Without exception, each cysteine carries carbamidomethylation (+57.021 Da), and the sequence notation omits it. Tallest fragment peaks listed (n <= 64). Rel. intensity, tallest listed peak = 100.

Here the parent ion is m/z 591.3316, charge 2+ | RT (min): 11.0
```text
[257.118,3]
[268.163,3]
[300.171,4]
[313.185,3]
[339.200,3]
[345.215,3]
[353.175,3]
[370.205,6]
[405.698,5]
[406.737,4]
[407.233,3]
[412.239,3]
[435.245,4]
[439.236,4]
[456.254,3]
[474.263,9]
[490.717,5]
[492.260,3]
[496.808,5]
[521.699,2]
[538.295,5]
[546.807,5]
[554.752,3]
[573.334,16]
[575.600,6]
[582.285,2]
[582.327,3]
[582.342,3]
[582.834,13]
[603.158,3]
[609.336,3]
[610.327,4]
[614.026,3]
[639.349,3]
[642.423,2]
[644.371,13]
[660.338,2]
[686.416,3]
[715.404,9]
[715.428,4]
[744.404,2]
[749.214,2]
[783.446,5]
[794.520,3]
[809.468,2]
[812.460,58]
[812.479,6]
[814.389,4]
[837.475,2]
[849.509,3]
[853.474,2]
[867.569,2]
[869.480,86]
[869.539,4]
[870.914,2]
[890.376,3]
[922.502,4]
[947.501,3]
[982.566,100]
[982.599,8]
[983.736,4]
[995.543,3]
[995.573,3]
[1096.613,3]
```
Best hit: SPKLFLYDAK
Probability correct: 0.45
Precursor neutral mass: 1180.649 Da
Fragment ions: 869.480 = y7; 573.334 = b5; 435.245 = y7²⁺; 686.416 = b6; 609.336 = y5; 313.185 = b3; 947.501 = b8-NH3; 582.327 = precursor-H2O²⁺

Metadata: The sample originates from Homo sapiens. Proteolytic enzyme: trypsin. MS instrument: timsTOF Pro | fragmentation: CID.